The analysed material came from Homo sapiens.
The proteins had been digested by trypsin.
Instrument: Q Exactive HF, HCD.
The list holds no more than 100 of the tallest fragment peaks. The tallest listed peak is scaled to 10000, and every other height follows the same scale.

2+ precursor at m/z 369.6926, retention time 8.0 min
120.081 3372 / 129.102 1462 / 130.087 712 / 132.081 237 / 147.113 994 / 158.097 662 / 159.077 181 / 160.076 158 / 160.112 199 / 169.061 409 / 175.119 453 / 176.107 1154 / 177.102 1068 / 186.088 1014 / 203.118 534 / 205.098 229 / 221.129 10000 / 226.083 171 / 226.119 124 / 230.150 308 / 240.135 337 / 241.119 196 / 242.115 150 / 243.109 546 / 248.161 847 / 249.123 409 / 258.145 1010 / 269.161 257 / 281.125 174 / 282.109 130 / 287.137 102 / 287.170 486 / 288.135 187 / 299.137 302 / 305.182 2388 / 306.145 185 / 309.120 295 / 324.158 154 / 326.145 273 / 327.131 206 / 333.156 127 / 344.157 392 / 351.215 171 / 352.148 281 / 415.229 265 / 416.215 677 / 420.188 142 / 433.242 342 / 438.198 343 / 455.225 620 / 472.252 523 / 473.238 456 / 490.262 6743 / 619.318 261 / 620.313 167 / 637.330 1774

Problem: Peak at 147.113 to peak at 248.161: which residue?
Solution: With a residue mass of 101.048, threonine (T) matches the gap of 101.048.

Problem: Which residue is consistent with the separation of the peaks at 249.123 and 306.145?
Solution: Observed difference: 57.022. Matching residue: glycine (G). Residue mass: 57.021.

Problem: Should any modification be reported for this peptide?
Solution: No, none.

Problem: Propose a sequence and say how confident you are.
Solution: TFGQGTK
Certainty: 99%

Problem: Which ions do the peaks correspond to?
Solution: 147.113 is y1 | 248.161 is y2 | 305.182 is y3 | 433.242 is y4 | 490.262 is y5 | 637.330 is y6 | 249.123 is b2 | 306.145 is b3 | 129.102 is y1-H2O | 130.087 is y1-NH3 | 230.150 is y2-H2O | 287.170 is y3-H2O | 415.229 is y4-H2O | 416.215 is y4-NH3 | 472.252 is y5-H2O | 473.238 is y5-NH3 | 619.318 is y6-H2O | 288.135 is b3-H2O | 221.129 is a2 | 159.077 is internal GT | 177.102 is internal FG-CO | 186.088 is internal GQ | 205.098 is internal FG | 243.109 is internal GQG | 287.137 is internal QGT | 333.156 is internal FGQ | 344.157 is internal GQGT | 120.081 is imm F